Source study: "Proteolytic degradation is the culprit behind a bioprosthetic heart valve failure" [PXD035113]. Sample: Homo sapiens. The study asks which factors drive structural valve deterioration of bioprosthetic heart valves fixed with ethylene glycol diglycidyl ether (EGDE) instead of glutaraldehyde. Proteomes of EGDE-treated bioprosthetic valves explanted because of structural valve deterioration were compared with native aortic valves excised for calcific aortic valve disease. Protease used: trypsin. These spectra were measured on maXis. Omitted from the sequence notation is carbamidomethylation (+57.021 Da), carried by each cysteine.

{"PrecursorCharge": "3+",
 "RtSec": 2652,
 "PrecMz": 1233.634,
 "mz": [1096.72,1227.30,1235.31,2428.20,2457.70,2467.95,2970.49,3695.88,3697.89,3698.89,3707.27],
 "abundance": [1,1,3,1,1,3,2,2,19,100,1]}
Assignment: VIEKFPAPVHICVSWESSSGIAEFWIN[Deamidated]GTPLVK, probability 0.40
Peak annotations: 2970.49 = b26, 3698.89 = precursor